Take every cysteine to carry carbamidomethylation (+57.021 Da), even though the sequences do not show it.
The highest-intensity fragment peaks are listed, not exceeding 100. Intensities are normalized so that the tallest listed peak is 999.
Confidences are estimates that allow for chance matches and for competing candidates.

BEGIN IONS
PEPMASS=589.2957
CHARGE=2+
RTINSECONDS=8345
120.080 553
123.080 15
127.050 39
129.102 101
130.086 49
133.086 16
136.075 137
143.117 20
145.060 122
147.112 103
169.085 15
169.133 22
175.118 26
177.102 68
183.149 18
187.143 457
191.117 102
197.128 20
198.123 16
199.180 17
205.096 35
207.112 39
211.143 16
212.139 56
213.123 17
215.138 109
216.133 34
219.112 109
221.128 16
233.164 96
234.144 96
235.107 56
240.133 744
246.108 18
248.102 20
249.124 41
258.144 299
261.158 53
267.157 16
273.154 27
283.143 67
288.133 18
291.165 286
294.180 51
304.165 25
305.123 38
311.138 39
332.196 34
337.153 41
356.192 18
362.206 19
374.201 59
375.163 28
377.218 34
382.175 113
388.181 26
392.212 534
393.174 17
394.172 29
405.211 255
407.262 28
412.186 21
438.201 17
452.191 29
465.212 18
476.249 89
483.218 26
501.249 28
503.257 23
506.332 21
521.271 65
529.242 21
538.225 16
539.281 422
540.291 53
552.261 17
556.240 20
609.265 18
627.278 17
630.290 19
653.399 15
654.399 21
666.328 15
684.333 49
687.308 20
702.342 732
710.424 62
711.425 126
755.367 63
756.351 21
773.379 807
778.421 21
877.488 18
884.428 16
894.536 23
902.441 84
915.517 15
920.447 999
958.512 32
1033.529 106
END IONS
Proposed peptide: [Carbamyl]-TIFAYFTGSK (near certain, 99%)
Error: -4.0 ppm
Cleavages seen: 9 of 9
Organism: Homo sapiens
Measured neutral mass: 1176.577 Da
Residues whose order the peaks leave open: none
Peak annotations: 120.08 -> immonium F, 129.10 -> y1-18, 130.09 -> y1-17, 136.08 -> immonium Y, 145.06 -> b1, 147.11 -> y1, 191.12 -> int FA-28, 207.11 -> int AY-28, 216.13 -> y2-18, 219.11 -> int FA, 221.13 -> int FT-28, 233.16 -> int IF-28, 234.14 -> y2, 235.11 -> int AY, 240.13 -> b2-18, 246.11 -> int TGS, 249.12 -> int FT, 258.14 -> b2, 261.16 -> int IF, 273.15 -> y3-18, 283.14 -> int YF-28, 291.17 -> y3, 311.14 -> int YF, 332.20 -> int IFA, 374.20 -> y4-18, 377.22 -> a3, 382.18 -> int FAY, 392.21 -> y4, 393.17 -> int FTGS, 394.17 -> int YFT-18, 405.21 -> b3, 412.19 -> int YFT, 476.25 -> b4, 483.22 -> int AYFT, 521.27 -> y5-18, 529.24 -> int FAYF, 539.28 -> y5, 684.33 -> y6-18, 702.34 -> y6, 755.37 -> y7-18, 756.35 -> y7-17, 773.38 -> y7, 902.44 -> y8-18, 920.45 -> y8, 1033.53 -> y9

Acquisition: The sample comes from Homo sapiens. Conditions of this sample: run type: fraction series; strain: HEK293; material: cells; dose: 1 mg peptide; fraction: 04. The proteins underwent trypsin digestion. Fragmentation was done with HCD.